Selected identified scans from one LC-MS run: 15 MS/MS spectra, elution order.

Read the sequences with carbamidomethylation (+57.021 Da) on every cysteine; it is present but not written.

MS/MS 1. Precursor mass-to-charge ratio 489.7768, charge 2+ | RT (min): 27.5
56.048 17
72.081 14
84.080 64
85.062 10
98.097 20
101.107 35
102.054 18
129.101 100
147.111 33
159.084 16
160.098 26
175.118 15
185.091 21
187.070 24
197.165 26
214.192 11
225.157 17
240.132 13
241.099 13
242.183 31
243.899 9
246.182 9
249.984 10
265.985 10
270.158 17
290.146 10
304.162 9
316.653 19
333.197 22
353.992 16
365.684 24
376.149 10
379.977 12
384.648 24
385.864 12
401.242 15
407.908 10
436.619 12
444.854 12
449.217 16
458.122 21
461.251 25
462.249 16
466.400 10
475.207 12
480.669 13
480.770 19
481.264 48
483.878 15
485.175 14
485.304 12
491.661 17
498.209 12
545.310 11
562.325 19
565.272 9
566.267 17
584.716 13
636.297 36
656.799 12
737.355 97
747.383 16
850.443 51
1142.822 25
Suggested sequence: KITAAFGDR
P(correct): 0.99
Could also be: none
Modifications: none
Ion assignments:
K-NH3 immonium	84.080
a1	101.107
y1	175.118
a2	214.192
b2-NH3	225.157
b2	242.183
y2	290.146
parent-H2O^2+	480.770
parent-NH3^2+	481.264
b5	485.304
y5	565.272
y6	636.297
y7	737.355
y8	850.443

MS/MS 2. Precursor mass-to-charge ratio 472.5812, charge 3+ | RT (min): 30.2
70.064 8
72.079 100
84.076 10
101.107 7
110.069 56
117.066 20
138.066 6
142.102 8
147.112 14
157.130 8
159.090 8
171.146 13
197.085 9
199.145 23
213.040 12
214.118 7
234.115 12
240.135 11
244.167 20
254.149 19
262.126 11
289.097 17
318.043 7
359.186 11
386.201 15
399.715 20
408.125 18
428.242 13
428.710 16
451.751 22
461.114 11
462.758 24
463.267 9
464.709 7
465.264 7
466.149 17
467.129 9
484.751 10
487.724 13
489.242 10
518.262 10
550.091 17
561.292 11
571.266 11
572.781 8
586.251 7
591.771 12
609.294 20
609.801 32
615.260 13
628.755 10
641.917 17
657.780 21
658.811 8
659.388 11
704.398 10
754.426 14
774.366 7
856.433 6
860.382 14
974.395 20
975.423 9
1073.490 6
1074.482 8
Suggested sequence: VVNFQEKPDDPK
P(correct): 0.90
Could also be: none
Modifications: none
Ion assignments:
P immonium	70.064
V immonium	72.079
K immonium	101.107
y1	147.112
a2	171.146
b2	199.145
y2	244.167
y3	359.186
internal QEK	386.201
b8-H2O^2+	462.758
internal VNFQ	489.242
y5	571.266
y10^2+	609.294

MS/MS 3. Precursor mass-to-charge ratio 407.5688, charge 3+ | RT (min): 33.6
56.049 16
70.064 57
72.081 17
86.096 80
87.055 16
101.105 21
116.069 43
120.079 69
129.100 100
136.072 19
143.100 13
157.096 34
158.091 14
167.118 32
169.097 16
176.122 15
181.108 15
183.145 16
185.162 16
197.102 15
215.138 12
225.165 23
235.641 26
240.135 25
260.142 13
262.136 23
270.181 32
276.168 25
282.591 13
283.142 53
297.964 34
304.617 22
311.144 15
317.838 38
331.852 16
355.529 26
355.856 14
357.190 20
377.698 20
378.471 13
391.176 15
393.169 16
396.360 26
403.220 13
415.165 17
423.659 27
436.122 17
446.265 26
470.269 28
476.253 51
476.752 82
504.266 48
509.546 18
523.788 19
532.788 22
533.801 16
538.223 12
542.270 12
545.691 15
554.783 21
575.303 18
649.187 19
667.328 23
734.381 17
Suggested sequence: GVLPAAHEATVR
P(correct): 0.85
Could also be: none
Modifications: none
Ion assignments:
P immonium	70.064
V immonium	72.081
L/I immonium	86.096
a2	129.100
b2	157.096
y1-NH3	158.091
internal PAA	240.135
b3	270.181
y9^3+	317.838
y10^3+	355.529
y4	446.265
y9^2+	476.253
b11^2+	523.788
y10^2+	532.788
y5	575.303

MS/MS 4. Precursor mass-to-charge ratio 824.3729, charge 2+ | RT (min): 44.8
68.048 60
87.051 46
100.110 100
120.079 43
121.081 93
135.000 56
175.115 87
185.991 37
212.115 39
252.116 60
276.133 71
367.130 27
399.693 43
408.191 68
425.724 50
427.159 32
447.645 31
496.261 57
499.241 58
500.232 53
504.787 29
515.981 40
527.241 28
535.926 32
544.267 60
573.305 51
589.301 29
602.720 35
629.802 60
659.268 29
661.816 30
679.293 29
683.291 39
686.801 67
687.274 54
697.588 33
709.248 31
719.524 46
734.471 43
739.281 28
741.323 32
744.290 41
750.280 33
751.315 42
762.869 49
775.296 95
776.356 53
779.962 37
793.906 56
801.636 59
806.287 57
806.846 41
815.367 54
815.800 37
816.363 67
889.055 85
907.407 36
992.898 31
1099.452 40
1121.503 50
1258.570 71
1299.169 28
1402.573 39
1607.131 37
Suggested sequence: FQNHDVMECVAAAR
P(correct): 0.90
Could also be: none
Modifications: only the fixed ones
Ion assignments:
F immonium	120.079
y1	175.115
b2	276.133
a4	499.241
b4	527.241
y12^2+	686.801
b6	741.323
y7	776.356
parent-H2O^2+	815.367
y8	907.407
y10	1121.503
y11	1258.570
b12	1402.573

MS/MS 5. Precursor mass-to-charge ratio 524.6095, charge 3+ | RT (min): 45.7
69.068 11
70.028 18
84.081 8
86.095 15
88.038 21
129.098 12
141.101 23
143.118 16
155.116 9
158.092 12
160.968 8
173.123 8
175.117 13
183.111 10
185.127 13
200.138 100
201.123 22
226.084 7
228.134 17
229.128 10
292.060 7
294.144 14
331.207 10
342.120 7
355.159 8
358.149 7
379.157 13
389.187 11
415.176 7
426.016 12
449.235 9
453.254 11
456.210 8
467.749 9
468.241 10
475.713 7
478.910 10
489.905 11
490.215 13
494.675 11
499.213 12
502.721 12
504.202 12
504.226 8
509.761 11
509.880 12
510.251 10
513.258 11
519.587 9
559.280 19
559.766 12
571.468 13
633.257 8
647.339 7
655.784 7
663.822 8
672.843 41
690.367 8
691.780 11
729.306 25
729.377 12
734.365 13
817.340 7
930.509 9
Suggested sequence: NIDLPDEKLENGSK
P(correct): 0.90
Could also be: none
Modifications: none
Ion assignments:
K-NH3 immonium	84.081
L/I immonium	86.095
D immonium	88.038
a2	200.138
b2	228.134
y9^2+	510.251
y6	647.339
y12-H2O^2+	663.822
y12^2+	672.843
y13^2+	729.377

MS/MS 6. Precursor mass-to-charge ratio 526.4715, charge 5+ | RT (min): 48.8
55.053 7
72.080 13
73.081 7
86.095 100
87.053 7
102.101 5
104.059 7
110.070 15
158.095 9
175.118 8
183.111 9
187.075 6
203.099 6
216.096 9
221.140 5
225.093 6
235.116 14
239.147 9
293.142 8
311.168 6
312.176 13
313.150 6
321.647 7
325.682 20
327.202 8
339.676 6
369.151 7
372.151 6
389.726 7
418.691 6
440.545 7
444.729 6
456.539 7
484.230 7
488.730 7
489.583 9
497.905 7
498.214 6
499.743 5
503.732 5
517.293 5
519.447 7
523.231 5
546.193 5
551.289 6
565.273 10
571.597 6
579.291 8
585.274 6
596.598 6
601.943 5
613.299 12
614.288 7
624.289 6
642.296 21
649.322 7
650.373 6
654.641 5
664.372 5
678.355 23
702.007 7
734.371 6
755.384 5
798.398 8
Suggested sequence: VPHSSGLLNEQVRPETELGTGDHR
P(correct): 0.90
Could also be: none
Modifications: none
Ion assignments:
V immonium	72.080
L/I immonium	86.095
H immonium	110.070
y1-NH3	158.095
y1	175.118
internal GTG	216.096
y5^2+	293.142
y2	312.176
y6^2+	321.647
b7^2+	339.676
internal HSSG	369.151
internal NEQ	372.151
b9-NH3^2+	444.729
y4	484.230
y13^3+	489.583
b6	565.273
internal PHSSGL	579.291
y5	585.274
y16^3+	613.299
y6-H2O	624.289
y6	642.296
b7	678.355
y7	755.384

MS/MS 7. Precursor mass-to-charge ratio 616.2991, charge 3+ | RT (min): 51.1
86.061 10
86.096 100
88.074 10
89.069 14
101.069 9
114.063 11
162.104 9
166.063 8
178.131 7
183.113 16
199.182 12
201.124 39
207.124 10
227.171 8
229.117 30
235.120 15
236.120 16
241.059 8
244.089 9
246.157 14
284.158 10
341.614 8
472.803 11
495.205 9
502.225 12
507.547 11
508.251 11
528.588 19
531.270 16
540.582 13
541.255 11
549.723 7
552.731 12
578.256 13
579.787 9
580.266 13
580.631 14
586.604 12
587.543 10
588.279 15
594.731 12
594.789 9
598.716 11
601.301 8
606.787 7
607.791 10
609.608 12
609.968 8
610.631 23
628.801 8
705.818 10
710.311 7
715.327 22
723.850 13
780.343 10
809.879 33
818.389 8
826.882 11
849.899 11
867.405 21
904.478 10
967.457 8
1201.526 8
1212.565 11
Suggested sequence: LDTAPHPFSSGTQFDAR
P(correct): 0.90
Could also be: none
Modifications: none
Ion assignments:
L/I immonium	86.096
a2	201.124
b2	229.117
y2	246.157
y4	508.251
y11^2+	606.787
parent-NH3^3+	610.631
y13-NH3^2+	715.327
y13^2+	723.850
y15^2+	809.879
y16^2+	867.405
y11	1212.565

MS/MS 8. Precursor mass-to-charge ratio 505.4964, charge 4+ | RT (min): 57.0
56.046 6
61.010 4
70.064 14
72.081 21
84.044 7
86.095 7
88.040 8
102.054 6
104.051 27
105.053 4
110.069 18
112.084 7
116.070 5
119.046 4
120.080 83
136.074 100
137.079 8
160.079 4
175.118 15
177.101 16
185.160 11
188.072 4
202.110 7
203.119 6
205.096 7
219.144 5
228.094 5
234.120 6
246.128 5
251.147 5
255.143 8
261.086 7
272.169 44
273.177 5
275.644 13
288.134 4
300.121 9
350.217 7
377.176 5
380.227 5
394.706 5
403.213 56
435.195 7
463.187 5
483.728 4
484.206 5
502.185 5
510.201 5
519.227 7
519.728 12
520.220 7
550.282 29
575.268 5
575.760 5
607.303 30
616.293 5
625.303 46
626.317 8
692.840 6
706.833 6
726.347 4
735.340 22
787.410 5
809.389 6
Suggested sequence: VLHSNVHYPSDYGFMPR
P(correct): 0.99
Could also be: none
Modifications: none
Ion assignments:
P immonium	70.064
V immonium	72.081
L/I immonium	86.095
D immonium	88.040
M immonium	104.051
H immonium	110.069
F immonium	120.080
Y immonium	136.074
Y immonium 13C	137.079
y1	175.118
internal GF-CO	177.101
y3^2+	202.110
internal GF	205.096
y2-NH3	255.143
y2	272.169
y4^2+	275.644
internal PSD	300.121
b3	350.217
y6-NH3^2+	377.176
y3	403.213
y4	550.282
y5	607.303
b11-H2O^2+	616.293
b11^2+	625.303
b12^2+	706.833
b13-H2O^2+	726.347
b13^2+	735.340
b7	787.410

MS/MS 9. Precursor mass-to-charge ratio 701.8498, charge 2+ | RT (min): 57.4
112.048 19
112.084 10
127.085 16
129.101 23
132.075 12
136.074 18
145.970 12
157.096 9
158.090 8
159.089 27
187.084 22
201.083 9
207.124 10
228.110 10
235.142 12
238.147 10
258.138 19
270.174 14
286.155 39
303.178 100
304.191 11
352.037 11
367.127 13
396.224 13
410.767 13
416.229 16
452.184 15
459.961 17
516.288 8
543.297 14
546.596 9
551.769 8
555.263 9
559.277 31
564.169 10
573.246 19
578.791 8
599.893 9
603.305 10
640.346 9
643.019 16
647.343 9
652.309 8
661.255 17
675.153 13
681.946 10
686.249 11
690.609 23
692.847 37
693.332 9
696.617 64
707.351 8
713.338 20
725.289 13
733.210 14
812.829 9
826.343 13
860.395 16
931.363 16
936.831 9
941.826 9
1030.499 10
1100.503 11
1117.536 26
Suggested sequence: VWSGLFGTHDQR
P(correct): 0.99
Could also be: none
Modifications: none
Ion assignments:
y1-NH3	158.090
W immonium	159.089
b2	286.155
y2	303.178
b5	543.297
y4	555.263
y10^2+	559.277
y11^2+	652.309
parent-H2O^2+	692.847
parent-NH3^2+	693.332
y6	713.338
y7	860.395
y9	1030.499
b10	1100.503
y10	1117.536

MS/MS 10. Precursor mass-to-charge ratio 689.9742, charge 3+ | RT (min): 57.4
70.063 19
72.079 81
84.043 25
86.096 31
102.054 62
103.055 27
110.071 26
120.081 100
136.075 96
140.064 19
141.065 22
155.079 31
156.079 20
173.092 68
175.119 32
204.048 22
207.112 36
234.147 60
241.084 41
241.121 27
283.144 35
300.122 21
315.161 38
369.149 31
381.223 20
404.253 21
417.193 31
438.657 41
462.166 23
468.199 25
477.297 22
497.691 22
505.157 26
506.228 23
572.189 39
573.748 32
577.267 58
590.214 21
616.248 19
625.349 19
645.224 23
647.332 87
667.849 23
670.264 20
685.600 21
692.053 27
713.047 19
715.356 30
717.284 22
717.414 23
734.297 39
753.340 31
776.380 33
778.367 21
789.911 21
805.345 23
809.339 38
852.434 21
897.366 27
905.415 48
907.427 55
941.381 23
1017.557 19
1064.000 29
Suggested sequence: EAGTTYEYTFEEGDAGISK
P(correct): 0.90
Could also be: none
Modifications: none
Ion assignments:
E-H2O immonium	84.043
L/I immonium	86.096
a1	102.054
F immonium	120.081
Y immonium	136.075
a2	173.092
y2	234.147
y7-H2O^2+	315.161
y4	404.253
y11^2+	577.267
y7	647.332
b7-H2O	734.297
y8	776.380
b8-H2O	897.366
y9	905.415

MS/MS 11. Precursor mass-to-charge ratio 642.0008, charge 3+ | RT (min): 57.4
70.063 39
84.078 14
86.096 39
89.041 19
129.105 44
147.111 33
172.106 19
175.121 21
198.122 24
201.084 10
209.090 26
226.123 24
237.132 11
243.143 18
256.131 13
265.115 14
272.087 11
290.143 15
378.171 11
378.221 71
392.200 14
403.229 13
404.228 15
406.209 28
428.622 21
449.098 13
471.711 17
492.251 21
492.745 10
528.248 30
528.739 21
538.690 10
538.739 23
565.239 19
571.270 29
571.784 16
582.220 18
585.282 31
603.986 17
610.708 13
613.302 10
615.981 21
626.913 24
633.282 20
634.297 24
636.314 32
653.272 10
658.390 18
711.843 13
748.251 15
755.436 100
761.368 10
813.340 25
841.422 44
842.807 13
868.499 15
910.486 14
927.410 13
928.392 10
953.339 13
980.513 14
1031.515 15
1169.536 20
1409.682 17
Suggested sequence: NKYEYDKDIPGVVLDR
P(correct): 0.99
Could also be: none
Modifications: none
Ion assignments:
P immonium	70.063
L/I immonium	86.096
y1	175.121
b2-NH3	226.123
b2	243.143
y2	290.143
y7^2+	378.221
y3	403.229
b3	406.209
b8^2+	528.739
b9^2+	585.282
y15^3+	603.986
parent-NH3^3+	636.314
y6	658.390
b12^2+	711.843
y7	755.436
b13^2+	761.368
b6	813.340
y14^2+	841.422
b9	1169.536

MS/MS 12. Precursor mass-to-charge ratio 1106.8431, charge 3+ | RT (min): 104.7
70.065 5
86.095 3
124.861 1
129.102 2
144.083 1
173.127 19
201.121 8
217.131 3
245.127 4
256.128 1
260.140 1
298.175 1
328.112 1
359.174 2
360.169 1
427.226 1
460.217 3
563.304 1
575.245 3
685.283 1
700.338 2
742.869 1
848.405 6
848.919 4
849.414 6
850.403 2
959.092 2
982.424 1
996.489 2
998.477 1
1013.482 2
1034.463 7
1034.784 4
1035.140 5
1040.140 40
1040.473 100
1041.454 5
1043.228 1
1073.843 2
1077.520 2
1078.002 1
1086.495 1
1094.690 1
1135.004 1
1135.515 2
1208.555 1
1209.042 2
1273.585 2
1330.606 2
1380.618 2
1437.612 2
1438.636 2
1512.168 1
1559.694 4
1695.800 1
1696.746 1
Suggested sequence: TVPFNTDQFDESEIPDDIMKFPETEAFR
P(correct): 0.90
Could also be: none
Modifications: none
Ion assignments:
P immonium	70.065
L/I immonium	86.095
a2	173.127
b2	201.121
b3	298.175
internal PDD	328.112
b4-H2O	427.226
internal PFNT	460.217
internal PFNTD	575.245
y14^2+	848.405
y7	849.414
y8	996.489
y26^3+	1040.140
y26^3+ 13C	1040.473
y18^2+	1077.520
y19^2+	1135.004
y19^2+ 13C	1135.515
y20^2+	1208.555
y23^2+	1380.618
y26^2+	1559.694
y14	1695.800

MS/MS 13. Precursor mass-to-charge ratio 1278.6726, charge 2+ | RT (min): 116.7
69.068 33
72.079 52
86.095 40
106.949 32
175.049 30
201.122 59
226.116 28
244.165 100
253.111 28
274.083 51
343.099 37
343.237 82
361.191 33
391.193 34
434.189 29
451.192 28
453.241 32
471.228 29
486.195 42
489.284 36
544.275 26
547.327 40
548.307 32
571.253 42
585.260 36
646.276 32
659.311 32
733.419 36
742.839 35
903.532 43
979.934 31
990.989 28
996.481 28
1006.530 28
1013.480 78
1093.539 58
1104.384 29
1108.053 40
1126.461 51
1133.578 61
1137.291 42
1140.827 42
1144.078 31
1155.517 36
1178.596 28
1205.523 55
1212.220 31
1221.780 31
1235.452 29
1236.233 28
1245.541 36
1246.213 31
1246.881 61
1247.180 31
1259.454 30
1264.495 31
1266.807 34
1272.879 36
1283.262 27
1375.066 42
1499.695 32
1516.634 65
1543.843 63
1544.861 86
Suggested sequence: TVAVGDGANDLPMLEVAGLSVGFVPK
P(correct): 0.90
Could also be: none
Modifications: none
Ion assignments:
V immonium	72.079
L/I immonium	86.095
b2	201.122
y2	244.165
y3	343.237
internal SVGF	391.193
y5	547.327
y7	733.419
y9	903.532
b11	1013.480
y22^2+	1093.539
y24^2+	1178.596
y15	1543.843

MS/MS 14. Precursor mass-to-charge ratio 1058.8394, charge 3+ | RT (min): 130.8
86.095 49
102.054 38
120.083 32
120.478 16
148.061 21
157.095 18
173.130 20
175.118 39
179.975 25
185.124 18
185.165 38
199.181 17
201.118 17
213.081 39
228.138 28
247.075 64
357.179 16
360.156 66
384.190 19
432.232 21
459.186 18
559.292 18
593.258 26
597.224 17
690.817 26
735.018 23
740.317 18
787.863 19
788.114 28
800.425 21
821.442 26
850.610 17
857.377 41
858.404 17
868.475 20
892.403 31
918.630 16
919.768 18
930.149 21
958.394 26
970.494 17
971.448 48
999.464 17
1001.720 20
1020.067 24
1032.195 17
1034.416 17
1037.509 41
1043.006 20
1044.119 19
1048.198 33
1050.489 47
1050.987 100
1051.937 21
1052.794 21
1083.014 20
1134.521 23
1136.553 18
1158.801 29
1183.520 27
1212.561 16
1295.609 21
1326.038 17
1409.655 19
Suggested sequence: MDLVEVISGAHTDDETLDVIEDLAEEMGK
P(correct): 0.90
Could also be: none
Modifications: none
Ion assignments:
L/I immonium	86.095
E immonium	102.054
b2	247.075
b3	360.156
y5	593.258
b7	800.425
b16^2+	857.377
y8	892.403
b18^2+	971.448
y10	1134.521

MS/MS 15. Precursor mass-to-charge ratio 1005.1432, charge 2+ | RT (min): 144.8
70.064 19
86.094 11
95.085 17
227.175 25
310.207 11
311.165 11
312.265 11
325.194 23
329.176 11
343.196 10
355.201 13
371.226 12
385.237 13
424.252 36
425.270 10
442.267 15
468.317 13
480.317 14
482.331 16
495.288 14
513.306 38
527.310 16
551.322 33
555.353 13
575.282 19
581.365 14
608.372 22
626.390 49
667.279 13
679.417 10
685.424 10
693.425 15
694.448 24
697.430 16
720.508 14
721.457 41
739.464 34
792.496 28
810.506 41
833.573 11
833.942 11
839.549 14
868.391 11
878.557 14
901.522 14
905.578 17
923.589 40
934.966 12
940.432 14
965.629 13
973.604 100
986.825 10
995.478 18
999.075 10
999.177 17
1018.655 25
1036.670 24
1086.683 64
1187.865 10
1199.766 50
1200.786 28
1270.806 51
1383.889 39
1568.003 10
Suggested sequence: LAGTVALLALLPVIIFGVTK
P(correct): 0.90
Could also be: none
Modifications: none
Ion assignments:
P immonium	70.064
L/I immonium	86.094
internal LL	227.175
b4	343.196
b5-H2O	424.252
b5	442.267
b6-H2O	495.288
b6	513.306
y5	551.322
b7-H2O	608.372
b7	626.390
b8-H2O	721.457
b8	739.464
b9-H2O	792.496
b9	810.506
b10-H2O	905.578
b10	923.589
y9	973.604
b11-H2O	1018.655
b11	1036.670
y10	1086.683
y11	1199.766
y12	1270.806
y13	1383.889
y15	1568.003

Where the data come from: Material from Haloferax mediterranei ATCC 33500 was analysed. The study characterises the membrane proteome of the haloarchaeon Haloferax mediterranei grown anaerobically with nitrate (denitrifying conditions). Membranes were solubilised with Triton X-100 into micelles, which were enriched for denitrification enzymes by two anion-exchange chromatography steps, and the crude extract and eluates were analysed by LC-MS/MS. Recorded for this sample: strain: R-4 (ATCC 33500); material: membrane fraction (detergent micelles); genotype: wild type; treatment: anaerobic with 50 mM nitrate (denitrifying); time: 6 days anaerobic incubation; medium: 20% salt water with 0.5% yeast extract; extract: Triton X-100 solubilised membrane proteins; method: reversed-phase peptide LC, positive ESI QTOF, Auto MS/MS. Proteins were proteolysed with trypsin. Method used for fragmentation: CID.